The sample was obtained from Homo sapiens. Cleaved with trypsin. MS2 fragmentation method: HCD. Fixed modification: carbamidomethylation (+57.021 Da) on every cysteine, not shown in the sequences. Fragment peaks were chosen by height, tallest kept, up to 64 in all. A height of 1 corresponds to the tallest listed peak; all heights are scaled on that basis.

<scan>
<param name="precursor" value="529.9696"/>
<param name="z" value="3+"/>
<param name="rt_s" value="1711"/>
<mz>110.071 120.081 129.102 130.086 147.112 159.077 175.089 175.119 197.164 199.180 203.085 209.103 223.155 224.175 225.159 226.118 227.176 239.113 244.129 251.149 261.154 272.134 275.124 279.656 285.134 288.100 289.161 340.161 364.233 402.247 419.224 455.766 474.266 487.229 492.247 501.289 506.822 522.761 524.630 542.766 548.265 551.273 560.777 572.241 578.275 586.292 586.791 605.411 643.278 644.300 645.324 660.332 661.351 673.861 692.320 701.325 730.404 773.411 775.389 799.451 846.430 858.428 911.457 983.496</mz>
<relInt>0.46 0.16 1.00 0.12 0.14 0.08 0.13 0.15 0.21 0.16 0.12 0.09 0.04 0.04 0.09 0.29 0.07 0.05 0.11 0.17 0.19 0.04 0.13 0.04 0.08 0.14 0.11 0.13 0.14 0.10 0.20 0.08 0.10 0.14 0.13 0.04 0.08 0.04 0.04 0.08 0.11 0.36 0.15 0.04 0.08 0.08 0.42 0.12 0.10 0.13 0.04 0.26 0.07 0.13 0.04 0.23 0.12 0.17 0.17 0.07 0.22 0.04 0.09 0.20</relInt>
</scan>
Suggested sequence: KLLLHHANIESANK - 0.99
Formula: C70H118N22O20; Mass error: -1.4 ppm; Protein: Putative ankyrin repeat domain-containing protein 26-like protein (ANKRD26P1, Q6NSI1); Location: 167-180; Species: Homo sapiens; Precursor neutral mass: 1586.887 Da; Order taken from the database: S11-A12
Peaks accounted for:
imm. H: 110.071
y1-H2O: 129.102
y1-NH3: 130.086
y1: 147.112
b2-H2O: 224.175
b2-NH3: 225.159
y2-NH3: 244.129
y2: 261.154
int. LLH: 364.233
y4: 419.224
b8-NH3²⁺: 455.766
y9²⁺: 492.247
int. LLHH: 501.289
y5: 548.265
y10²⁺: 560.777
b5: 605.411
y6: 661.351
y12²⁺: 673.861
y13²⁺: 730.404
y7: 775.389
y8: 846.430
y9: 983.496